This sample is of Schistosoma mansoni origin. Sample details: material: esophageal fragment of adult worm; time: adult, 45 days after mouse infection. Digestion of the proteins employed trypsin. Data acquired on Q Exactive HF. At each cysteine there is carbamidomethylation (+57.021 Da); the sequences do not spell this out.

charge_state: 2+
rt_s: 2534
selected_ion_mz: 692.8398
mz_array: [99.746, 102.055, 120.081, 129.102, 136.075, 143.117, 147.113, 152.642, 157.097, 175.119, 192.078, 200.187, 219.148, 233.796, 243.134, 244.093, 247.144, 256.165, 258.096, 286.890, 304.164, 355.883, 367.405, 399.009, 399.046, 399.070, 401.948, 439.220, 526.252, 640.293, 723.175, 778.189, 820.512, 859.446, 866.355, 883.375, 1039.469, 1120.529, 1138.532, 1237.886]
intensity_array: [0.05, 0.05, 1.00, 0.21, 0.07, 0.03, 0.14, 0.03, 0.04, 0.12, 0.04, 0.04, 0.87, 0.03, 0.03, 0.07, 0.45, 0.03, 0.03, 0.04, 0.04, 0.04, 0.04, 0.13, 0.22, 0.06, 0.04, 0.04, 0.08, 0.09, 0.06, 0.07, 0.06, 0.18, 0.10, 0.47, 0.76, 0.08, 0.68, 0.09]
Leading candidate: FVVGVNENSYEK
P(correct): 99%
Elemental formula: C62H93N15O21 | Mass error: -1.4 ppm | Explained intensity: 81% | Precursor neutral mass: 1383.665 Da | Stretches of unproven order: F1-V2, G4-V5, N6-E7, Y10-E11
Assignments: E immonium (102.06), F immonium (120.08), y1-H2O (129.10), Y immonium (136.08), y1 (147.11), internal VG (157.10), a2 (219.15), internal NE (244.09), b2 (247.14), internal VVG (256.17), y3 (439.22), y4 (526.25), y5 (640.29), b8 (859.45), y7-NH3 (866.36), y7 (883.38), y9 (1039.47), y10-H2O (1120.53), y10 (1138.53)